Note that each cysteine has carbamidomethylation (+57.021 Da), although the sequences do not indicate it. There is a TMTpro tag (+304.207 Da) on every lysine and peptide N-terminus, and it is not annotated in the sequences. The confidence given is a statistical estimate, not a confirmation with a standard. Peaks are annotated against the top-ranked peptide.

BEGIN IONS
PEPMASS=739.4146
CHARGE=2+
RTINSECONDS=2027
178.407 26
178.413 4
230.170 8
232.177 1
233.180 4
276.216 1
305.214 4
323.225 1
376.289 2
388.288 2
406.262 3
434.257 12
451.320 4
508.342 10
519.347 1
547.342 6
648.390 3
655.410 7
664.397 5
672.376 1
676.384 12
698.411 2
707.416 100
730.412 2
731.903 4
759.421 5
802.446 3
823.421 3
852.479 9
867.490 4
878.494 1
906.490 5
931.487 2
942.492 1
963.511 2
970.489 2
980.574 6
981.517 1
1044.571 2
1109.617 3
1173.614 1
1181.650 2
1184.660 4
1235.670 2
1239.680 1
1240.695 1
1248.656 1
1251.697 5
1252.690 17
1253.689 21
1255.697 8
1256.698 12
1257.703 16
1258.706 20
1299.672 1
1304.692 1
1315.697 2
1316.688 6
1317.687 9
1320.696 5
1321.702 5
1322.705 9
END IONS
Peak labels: tag ion (305.214); a1 (406.262); b1 (434.257); y1 (451.320); y2 (508.342); a2 (519.347); b2 (547.342); a3 (648.390); y3 (655.410); b3 (676.384); p-CH4SO 2+ (707.416); p-H2O 2+ (730.412); b4-CH4SO (759.421); y4 (802.446); b4 (823.421); y5-CH4SO (867.490); b5-CH4SO (906.490); y5 (931.487); a5 (942.492); b6-CH4SO (963.511); b5 (970.489); y6-CH4SO (980.574); y6 (1044.571)
Possible peptides:
1) ELEM[+15.9949]FGK	99%
PTMs: oxidation on M4
Calculated mass: 1476.8143 Da
Error: +0.2 ppm
Cleavages seen: 6 of 6
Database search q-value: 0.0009
Taxon: Homo sapiens
Residues the ladder does not order: none

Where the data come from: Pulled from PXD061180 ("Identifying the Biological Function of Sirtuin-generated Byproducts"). Organism: Homo sapiens. The sample: strain: HCT116; material: cell lysate; extract: soluble fraction after 48-58 °C heat gradient; multiplexed treatments: water control, O-acetyl-ADP-ribose, ADP-ribose, nicotinamide, NAD, AMP (1 mM each). Peptides were generated by digestion with trypsin. The mass spectrometer used was Orbitrap Fusion Lumos, with HCD as the fragmentation method.